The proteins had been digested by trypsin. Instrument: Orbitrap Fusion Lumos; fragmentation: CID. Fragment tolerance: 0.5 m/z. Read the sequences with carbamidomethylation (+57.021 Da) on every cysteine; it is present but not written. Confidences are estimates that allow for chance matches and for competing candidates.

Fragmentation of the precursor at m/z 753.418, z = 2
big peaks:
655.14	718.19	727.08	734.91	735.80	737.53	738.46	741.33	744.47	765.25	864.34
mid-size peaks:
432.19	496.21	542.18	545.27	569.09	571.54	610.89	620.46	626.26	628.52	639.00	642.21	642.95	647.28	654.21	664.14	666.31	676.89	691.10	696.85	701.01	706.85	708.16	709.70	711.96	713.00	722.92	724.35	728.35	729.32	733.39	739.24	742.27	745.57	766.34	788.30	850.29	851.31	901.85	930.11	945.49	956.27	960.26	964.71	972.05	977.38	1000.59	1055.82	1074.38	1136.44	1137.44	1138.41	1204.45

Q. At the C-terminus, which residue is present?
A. It is arginine (R).

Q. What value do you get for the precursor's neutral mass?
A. By the relation M = (m/z − 1.00728) × 2, M is 1504.821 Da.

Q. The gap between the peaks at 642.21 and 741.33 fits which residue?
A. With a residue mass of 99.07, valine (V) matches the gap of 99.12.

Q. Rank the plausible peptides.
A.
1. ATLNELVGYITVGR, 99%

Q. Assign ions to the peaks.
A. 432.19 [y4] | 545.27 [y5] | 610.89 [y11^2+] | 642.21 [b6] | 708.16 [y6] | 718.19 [y13^2+] | 741.33 [b7] | 742.27 [b7 isotope] | 744.47 [precursor-H2O^2+] | 765.25 [y7] | 766.34 [y7 isotope] | 864.34 [y8] | 977.38 [y9] | 1074.38 [b10]

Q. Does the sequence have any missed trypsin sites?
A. Missed sites: 0.

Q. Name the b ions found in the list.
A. b6, b7 and b10.

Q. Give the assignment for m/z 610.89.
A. Assignment for m/z 610.89: y11^2+, i.e. the last 11 residues (NELVGYITVGR), charge 2+.